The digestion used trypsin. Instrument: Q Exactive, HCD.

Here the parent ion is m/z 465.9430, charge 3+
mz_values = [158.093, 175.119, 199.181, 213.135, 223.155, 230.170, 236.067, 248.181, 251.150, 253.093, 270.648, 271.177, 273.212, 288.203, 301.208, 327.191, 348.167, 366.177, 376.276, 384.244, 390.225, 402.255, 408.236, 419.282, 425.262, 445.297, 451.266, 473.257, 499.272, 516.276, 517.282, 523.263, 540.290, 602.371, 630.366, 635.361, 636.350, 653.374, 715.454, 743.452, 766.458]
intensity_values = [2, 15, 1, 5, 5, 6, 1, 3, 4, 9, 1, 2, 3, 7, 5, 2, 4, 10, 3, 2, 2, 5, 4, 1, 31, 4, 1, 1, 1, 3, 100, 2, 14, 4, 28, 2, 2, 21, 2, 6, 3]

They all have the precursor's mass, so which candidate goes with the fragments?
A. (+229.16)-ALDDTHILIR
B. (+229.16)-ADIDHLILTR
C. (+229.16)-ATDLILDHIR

C, (+229.16)-ATDLILDHIR.

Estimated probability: 99%
Interpreted peaks:
ion	m/z
b3	517.28
y3	425.26
b4	630.37
y5	653.37
y1	175.12
y4	540.29
internal LDH	366.18
internal DH	253.09
y2	288.20
whole tag	230.17
b5	743.45
b1	301.21
internal HI-CO	223.16
y3++	213.14
b2	402.26
a4	602.37
internal HI	251.15
y3-NH3	408.24
y6	766.46
a1	273.21
y5-H2O	635.36
y4-NH3	523.26
y1-NH3	158.09
y5-NH3	636.35
y2-NH3	271.18
a5	715.45
y5++	327.19
b2-H2O	384.24
b3-H2O	499.27
y4++	270.65